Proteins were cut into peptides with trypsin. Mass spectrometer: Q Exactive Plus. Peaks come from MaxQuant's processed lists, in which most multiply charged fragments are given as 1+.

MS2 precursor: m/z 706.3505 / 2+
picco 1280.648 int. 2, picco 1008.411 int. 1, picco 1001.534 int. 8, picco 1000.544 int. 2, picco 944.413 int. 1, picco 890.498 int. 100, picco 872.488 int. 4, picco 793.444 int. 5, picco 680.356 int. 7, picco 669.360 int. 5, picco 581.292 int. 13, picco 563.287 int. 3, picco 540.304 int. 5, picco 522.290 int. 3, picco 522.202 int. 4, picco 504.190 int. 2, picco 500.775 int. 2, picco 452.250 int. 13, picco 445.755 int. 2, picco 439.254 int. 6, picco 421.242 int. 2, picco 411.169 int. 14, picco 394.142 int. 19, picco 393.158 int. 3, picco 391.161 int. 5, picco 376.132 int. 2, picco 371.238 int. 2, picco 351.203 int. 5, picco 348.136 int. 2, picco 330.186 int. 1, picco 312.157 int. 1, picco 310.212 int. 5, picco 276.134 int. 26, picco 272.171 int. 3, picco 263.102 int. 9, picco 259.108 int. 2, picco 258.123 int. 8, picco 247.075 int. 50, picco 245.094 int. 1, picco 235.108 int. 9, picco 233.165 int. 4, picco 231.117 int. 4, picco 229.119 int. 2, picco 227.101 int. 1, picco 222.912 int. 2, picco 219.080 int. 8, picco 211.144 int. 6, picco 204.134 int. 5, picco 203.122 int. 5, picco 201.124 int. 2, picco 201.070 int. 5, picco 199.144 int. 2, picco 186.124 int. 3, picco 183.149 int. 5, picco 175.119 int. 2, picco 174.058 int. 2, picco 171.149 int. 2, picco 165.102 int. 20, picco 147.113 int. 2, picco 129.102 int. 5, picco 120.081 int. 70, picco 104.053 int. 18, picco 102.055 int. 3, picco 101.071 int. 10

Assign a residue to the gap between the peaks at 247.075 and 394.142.
Observed difference: 147.067. Matching residue: phenylalanine (F). Residue mass: 147.068.

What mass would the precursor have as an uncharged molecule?
Take the m/z, subtract 1.00728, multiply what remains by 2, and you get 1410.686 Da.

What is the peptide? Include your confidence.
MDFQPLVETFGK
Conf.: confident
Next best: n/a

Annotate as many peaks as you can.
y8 at 890.50, F immonium at 120.08, b2 at 247.08, FQ internal at 276.13, b3 at 394.14, M immonium at 104.05, y4 at 452.25, y5 at 581.29, Q immonium at 101.07, DF internal at 263.10, DF-28 internal at 235.11, y9-17 at 1001.53, a2 at 219.08, y6 at 680.36, PLVE internal at 439.25, PL internal at 211.14, y1-18 at 129.10, PL-28 internal at 183.15, PLVET internal at 540.30, y2 at 204.13, y7 at 793.44, PLV internal at 310.21, y3 at 351.20, DFQ internal at 391.16, b4 at 522.20, y8-18 at 872.49, E immonium at 102.06, y2-18 at 186.12, y5-18 at 563.29, VE internal at 229.12, y11 at 1280.65, y1 at 147.11, y9-18^2+ at 500.78, b4-18 at 504.19, VE-28 internal at 201.12, b3-18 at 376.13, y9-18 at 1000.54, y8^2+ at 445.76